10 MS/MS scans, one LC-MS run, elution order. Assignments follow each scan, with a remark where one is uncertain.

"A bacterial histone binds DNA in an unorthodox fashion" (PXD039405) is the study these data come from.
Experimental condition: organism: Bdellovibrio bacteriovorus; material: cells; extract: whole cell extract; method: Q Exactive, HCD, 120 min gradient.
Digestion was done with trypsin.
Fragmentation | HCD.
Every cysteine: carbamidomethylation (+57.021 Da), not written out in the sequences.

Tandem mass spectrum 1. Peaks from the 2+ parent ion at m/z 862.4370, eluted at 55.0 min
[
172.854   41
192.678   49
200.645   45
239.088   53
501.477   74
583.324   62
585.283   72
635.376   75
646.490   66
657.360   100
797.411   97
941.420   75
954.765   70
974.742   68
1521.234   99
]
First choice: unknown

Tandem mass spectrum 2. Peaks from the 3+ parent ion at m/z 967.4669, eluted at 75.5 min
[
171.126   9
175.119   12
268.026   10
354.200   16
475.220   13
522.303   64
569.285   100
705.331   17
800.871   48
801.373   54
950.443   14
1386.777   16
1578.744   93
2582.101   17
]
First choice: none found

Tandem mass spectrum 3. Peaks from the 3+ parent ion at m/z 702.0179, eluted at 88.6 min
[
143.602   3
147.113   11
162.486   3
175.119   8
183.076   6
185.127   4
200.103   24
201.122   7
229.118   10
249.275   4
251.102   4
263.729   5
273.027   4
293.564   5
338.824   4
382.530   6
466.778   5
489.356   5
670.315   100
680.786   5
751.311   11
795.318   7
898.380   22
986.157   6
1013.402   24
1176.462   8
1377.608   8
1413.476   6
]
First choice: unidentified

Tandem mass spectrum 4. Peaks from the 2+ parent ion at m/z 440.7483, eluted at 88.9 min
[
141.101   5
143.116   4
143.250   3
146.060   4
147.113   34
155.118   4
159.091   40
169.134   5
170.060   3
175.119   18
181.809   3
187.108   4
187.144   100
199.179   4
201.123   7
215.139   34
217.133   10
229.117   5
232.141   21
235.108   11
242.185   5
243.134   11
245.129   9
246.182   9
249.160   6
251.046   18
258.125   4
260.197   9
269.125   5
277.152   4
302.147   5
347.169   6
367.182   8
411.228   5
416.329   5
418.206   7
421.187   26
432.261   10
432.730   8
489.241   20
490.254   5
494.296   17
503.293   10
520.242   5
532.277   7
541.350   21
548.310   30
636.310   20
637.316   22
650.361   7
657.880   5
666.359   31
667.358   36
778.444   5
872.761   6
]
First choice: TLYAWVK, moderate
Ion assignments: 147.11 is y1, 159.09 is imm. W, 187.14 is a2, 215.14 is b2, 246.18 is y2, 421.19 is YAW internal, 432.26 is y3, 503.29 is y4, 666.36 is y5

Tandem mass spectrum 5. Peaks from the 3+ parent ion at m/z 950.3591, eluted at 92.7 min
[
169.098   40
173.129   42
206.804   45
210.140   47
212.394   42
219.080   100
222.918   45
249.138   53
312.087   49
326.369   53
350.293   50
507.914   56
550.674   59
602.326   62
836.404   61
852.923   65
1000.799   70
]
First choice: unassigned

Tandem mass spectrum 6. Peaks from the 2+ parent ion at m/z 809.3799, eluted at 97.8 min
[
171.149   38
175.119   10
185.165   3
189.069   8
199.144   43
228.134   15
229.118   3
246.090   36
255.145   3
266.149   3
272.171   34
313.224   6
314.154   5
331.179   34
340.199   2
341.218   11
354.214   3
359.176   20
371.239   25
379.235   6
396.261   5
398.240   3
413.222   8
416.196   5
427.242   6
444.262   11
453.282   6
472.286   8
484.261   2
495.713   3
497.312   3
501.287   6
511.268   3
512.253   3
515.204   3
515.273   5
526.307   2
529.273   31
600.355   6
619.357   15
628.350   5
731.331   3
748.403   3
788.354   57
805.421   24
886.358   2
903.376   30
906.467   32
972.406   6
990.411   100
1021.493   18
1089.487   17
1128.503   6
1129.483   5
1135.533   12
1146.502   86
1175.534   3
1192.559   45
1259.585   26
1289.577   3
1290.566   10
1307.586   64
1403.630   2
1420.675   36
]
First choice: unknown
Some peaks fit a peptide that may have been co-isolated: VVIDGNDTGEFTPVR, 2+, precursor 809.91. Ions: 175.12 is y1, 199.14 is b2, 371.24 is y3, 472.29 is y4, 619.36 is y5, 748.40 is y6, 805.42 is y7, 906.47 is y8, 1021.49 is y9, 1135.53 is y10, 1192.56 is y11, 1307.59 is y12, 1420.68 is y13

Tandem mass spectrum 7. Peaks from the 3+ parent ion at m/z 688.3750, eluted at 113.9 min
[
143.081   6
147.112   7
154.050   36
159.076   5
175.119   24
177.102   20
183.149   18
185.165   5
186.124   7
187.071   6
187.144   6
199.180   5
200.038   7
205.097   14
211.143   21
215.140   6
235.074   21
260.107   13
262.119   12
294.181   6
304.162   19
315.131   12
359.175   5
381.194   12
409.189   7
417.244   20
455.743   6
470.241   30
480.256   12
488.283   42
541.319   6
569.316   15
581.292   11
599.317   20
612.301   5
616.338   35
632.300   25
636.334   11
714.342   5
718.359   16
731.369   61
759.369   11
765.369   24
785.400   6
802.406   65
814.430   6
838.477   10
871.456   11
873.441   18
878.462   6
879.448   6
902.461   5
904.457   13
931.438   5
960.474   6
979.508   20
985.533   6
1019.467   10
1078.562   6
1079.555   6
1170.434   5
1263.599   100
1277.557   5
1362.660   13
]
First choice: IIKPAGEEFVTIENVEFK, strong
Calculated mass: 2062.0987 Da
Share of listed intensity explained: 9%
Backbone bonds with an ion: 7 of 17
From protein: Transcription elongation factor GreB (greB, Q6MNW1)
Stretches of unproven order: I1-F9, N14-E16
Ion assignments: 147.11 is y1, 199.18 is a2, 294.18 is y2, 636.33 is y5, 765.37 is y6, 878.46 is y7, 979.51 is y8, 985.53 is b9
Likely interfering peptide: GFGFVEM[Oxidation]SDDSAADQAIER, 3+, precursor 687.63. Ions: 175.12 is y1, 205.10 is b2, 262.12 is b3, 304.16 is y2, 409.19 is b4, 417.24 is y3, 488.28 is y4, 616.34 is y5, 731.37 is y6, 802.41 is y7, 873.44 is y8, 960.47 is y9, 1277.56 is y12

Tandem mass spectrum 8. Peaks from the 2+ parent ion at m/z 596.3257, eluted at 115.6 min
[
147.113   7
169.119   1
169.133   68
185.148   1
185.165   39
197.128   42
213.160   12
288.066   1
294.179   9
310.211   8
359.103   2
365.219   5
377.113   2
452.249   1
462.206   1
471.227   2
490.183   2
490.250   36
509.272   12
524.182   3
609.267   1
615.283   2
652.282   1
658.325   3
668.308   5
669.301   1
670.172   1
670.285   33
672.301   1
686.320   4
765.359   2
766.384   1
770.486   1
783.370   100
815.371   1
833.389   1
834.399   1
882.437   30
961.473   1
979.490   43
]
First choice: none found

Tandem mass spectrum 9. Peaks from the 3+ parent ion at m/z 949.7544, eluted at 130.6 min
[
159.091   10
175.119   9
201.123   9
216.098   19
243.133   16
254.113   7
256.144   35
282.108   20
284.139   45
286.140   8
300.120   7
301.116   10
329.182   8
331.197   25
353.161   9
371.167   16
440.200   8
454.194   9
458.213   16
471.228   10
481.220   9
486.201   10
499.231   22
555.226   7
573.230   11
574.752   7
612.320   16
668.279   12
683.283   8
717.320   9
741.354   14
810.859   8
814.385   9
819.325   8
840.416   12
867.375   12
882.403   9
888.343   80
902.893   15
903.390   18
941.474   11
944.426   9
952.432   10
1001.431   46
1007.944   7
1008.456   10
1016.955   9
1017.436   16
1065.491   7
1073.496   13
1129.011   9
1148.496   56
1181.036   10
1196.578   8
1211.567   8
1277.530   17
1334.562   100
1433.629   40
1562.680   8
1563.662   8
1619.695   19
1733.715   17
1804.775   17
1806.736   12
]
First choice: unidentified

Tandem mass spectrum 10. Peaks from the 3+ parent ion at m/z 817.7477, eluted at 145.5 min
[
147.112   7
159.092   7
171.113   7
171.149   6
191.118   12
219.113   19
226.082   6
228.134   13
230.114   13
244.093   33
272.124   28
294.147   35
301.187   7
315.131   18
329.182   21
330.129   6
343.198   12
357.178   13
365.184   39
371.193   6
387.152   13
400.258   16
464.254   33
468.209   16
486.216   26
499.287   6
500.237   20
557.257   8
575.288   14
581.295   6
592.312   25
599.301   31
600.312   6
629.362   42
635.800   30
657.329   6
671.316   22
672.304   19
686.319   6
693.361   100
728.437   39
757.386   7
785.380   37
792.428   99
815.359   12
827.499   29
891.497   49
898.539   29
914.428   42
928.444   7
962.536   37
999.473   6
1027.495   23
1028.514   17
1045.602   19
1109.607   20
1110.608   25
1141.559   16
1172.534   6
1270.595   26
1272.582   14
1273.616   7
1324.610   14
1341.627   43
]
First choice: none found